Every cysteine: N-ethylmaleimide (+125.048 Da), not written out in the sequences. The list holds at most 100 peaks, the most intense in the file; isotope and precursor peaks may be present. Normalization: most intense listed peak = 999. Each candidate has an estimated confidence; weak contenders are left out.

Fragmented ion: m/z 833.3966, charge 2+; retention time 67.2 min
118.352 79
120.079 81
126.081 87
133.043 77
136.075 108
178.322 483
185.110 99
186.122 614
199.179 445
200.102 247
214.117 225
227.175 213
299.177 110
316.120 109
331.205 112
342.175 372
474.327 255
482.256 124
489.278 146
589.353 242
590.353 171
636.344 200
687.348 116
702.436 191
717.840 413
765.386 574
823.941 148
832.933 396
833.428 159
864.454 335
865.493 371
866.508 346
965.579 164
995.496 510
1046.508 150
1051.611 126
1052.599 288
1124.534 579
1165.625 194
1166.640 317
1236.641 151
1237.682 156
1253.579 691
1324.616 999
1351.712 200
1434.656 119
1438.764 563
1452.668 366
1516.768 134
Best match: NVQAEEMVEFASGVR
Confidence in the match: 99%
Mods: none
Calculated monoisotopic mass: 1664.7828 Da
Mass error: -2.5 ppm
Backbone bonds with an ion: 10 of 14
Neutral mass: 1664.779 Da
Order not shown by the fragments: N1-V2, A11-S12, G13-R15
Interpreted peaks:
120.079 → imm. F
186.122 → a2
200.102 → internal-QA
214.117 → b2
331.205 → y3
342.175 → b3
489.278 → y5
636.344 → y6
717.840 → y13-H2O(2+)
765.386 → y7
864.454 → y8
995.496 → y9
1124.534 → y10
1253.579 → y11
1324.616 → y12
1434.656 → y13-H2O
1452.668 → y13

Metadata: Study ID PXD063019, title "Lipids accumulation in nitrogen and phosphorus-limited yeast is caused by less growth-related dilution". The study's record names Yarrowia lipolytica and Rhodotorula toruloides. Recorded for this sample: strain: IFO0880; material: cells; method: label-free data-dependent acquisition, Orbitrap Fusion Lumos. Protein cleavage by trypsin. The peptide ions were fragmented by HCD.